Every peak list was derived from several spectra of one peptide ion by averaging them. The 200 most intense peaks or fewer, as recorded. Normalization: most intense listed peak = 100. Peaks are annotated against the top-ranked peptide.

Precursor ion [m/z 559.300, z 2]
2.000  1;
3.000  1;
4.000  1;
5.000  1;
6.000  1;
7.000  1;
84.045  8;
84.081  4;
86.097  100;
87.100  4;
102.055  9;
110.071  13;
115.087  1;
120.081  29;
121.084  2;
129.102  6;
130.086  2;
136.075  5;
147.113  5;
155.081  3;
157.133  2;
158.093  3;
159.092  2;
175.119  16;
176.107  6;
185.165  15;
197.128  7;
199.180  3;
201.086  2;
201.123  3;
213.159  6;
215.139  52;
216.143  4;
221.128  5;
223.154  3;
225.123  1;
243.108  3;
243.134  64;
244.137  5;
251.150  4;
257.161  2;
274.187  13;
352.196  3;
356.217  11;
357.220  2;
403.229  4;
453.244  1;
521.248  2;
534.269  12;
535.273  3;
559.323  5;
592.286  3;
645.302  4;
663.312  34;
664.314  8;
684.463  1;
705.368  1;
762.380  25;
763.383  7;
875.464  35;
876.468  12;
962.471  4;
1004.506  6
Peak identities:
175.119,y1
274.187,y2
403.229,y3
534.269,y4
663.312,y5
762.380,y6
875.464,y7
1004.506,y8
243.134,b2
356.217,b3
158.093,y1-NH3
257.161,y2-NH3
645.302,y5-H2O
225.123,b2-H2O
215.139,a2
185.165,internal LV-CO
213.159,internal LV
84.045,E-H2O immonium
86.097,L/I immonium
102.055,E immonium
87.100,L/I immonium iso1
216.143,a2 iso1
244.137,b2 iso1
357.220,b3 iso1
535.273,y4 iso1
664.314,y5 iso1
763.383,y6 iso1
876.468,y7 iso1
Hits: {"LELVEMEVR": "confident"}
Modified residues: none; Calculated mass: 1116.5849 Da; Explained intensity: 78%; Order not shown by the fragments: none

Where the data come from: The sample was prepared from Escherichia coli. Fragmentation | HCD.